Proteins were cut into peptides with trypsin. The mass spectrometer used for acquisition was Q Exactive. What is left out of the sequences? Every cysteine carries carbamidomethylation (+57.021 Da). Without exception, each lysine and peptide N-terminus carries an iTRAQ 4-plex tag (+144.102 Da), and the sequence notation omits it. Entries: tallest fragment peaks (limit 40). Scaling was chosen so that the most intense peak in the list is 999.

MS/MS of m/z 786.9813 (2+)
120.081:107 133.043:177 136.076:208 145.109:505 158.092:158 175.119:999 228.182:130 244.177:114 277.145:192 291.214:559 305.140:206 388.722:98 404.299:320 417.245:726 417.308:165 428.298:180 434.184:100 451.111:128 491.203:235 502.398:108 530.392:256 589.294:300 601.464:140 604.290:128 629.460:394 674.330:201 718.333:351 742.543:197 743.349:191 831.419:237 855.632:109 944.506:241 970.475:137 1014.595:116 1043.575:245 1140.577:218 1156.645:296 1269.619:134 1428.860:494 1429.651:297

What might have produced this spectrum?
- KLVIIEGDLER | very high

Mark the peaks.
145.109 = intact tag, 158.092 = y1-17, 175.119 = y1, 417.245 = y3, 417.308 = b1, 502.398 = a2, 530.392 = b2, 589.294 = y5, 601.464 = a3, 629.460 = b3, 718.333 = y6, 742.543 = b4, 831.419 = y7, 855.632 = b5, 944.506 = y8, 1043.575 = y9, 1156.645 = y10

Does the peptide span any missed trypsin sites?
1 skipped, after K1.

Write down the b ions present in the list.
b1, b2, b3, b4 and b5.